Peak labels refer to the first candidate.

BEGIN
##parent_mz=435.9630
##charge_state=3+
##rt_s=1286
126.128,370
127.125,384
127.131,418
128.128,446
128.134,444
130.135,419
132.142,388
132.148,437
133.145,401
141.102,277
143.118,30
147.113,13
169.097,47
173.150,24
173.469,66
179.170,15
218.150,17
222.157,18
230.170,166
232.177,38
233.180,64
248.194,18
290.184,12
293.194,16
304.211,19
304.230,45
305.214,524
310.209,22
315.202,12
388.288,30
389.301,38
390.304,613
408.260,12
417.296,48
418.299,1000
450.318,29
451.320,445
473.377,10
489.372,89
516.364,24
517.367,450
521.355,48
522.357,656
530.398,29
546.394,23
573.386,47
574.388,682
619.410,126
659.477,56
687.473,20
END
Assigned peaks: y1 +K[+304.2054] at 451.320, y2 +A at 522.357, y3 +P at 619.410, y3++ at 310.209, b1 +[+304.2054]-L at 418.299, b2 +V at 517.367, b3 +G at 574.388, b4 +I at 687.473, a1 at 390.304, a2 at 489.372, a3 at 546.394, a4 at 659.477, internal PA-CO at 141.102, internal PA at 169.097, whole tag at 305.214
Proposed peptides:
1. [+304.2054]-LVGIPAK[+304.2054] (firm, 99%)
Precursor mass error: +2.3 ppm
Bond coverage: 6 of 6
Protein: Import motor subunit, mitochondrial (SSC1, P0CS90)
Protein positions: 77-83
Species: Saccharomyces cerevisiae
Measured neutral mass: 1304.867 Da

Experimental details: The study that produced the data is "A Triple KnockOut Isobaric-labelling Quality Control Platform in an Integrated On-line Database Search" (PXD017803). Species of origin: Saccharomyces cerevisiae. The study presents a quality control platform for isobaric-tag (TMTpro) quantification built on a Triple Knock-Out yeast digest standard, in which knockout channels reveal ratio compression from ion interference. Labelled standard digests are acquired with different acquisition methods to compare interference and instrument performance. Enzyme: trypsin. MS/MS fragmentation: HCD.